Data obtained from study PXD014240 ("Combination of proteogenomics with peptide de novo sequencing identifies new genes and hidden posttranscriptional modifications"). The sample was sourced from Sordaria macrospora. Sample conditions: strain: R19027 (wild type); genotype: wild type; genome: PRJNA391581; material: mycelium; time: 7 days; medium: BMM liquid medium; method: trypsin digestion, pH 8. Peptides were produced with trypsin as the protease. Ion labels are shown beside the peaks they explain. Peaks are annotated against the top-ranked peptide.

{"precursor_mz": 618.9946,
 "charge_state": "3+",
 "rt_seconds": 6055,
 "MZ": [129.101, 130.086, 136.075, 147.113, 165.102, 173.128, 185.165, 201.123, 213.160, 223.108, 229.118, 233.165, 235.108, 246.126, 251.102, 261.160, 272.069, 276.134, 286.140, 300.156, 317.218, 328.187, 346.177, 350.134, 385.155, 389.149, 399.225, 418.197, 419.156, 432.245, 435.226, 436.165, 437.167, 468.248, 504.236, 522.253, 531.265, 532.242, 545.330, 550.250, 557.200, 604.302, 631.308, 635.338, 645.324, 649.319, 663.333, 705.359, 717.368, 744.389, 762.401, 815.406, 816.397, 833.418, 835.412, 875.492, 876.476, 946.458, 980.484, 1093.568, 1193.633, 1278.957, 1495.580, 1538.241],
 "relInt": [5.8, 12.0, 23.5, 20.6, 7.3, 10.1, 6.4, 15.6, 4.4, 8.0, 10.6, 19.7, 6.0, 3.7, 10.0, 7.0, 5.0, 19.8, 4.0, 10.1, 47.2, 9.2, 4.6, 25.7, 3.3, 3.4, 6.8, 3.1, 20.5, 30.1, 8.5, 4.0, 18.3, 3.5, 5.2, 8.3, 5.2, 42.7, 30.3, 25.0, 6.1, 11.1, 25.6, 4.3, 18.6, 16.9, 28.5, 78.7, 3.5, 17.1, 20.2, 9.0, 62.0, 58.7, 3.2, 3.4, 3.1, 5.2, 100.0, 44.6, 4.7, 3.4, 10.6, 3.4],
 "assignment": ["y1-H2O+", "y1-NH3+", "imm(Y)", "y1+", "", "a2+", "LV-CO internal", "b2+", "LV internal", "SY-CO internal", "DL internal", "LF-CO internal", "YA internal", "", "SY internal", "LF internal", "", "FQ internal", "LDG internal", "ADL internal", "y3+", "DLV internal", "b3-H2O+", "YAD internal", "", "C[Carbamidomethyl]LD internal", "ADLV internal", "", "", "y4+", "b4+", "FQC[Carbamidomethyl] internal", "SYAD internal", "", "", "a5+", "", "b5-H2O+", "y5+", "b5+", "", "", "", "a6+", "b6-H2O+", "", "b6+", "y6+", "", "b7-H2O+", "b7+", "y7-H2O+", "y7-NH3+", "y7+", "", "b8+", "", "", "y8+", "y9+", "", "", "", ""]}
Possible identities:
#1 LSYADLVLFQC[Carbamidomethyl]LDGLK (99%)
Elemental formula: C85H135N19O25S
Monoisotopic mass: 1853.9597 Da
Precursor mass error: +1.2 ppm
Organism: Sordaria macrospora
Precursor neutral mass: 1853.962 Da